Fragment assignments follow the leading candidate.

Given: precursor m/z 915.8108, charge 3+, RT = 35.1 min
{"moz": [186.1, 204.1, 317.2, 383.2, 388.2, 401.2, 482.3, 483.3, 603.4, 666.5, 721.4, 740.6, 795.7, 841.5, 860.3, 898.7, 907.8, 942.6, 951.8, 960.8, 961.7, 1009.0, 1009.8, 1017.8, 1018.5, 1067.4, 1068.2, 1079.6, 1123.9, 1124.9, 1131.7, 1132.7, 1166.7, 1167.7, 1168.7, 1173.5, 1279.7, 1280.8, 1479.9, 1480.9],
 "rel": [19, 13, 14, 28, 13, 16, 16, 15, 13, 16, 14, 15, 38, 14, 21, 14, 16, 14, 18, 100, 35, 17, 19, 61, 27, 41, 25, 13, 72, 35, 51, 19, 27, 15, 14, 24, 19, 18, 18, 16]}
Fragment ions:
- y5, 603.4
- y7 +TH, 841.5
- y8 +T, 942.6
- y9 +H, 1079.6
- y10 +S, 1166.7
- y11 +L, 1279.7
- y13 +SI, 1479.9
- y17++, 960.8
- y18++ +N, 1017.8
- y19++ +V, 1067.4
- y20++ +L, 1123.9
- y21++ +V, 1173.5
- b2 +NA, 186.1
- b4 +NT, 401.2
- b22+++, 795.7
- b4-H2O, 383.2
- b5-H2O, 482.3
- y13++ or y6, 740.6
- y10 isotope, 1167.7
- y13 isotope, 1480.9
Best hit: NANTVLVNPDDISILSHTTHNQTLK [99%]
Formula: C117H193N35O41
Monoisotopic mass: 2744.4093 Da
Intensity explained: 58%
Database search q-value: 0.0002

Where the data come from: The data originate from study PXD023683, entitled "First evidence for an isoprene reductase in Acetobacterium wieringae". An anaerobic enrichment culture dominated by Acetobacterium wieringae (with a minor Comamonas sp.) was grown on H2/bicarbonate with or without isoprene to find proteins involved in isoprene reduction to methylbutene. Label-free comparative metaproteomics of replicate cultures from both conditions was combined with metagenome-assembled genomes. Pooled cell aggregates bead-beaten, 30 kDa filter washed, FASP with DTT/iodoacetamide and trypsin; nanoLC C18 30 min gradient, Orbitrap Fusion Lumos positive ESI data-dependent acquisition, label-free. Conditions of this sample: organism: enrichment culture (Acetobacterium wieringae and Comamonas sp.); material: cells; medium: H2/bicarbonate minimal medium; treatment: no isoprene; time: 10 days. Digest: trypsin. Precursors were fragmented using HCD; instrument: Orbitrap Fusion Lumos. Low-resolution MS/MS; allow 0.5 m/z on fragment masses.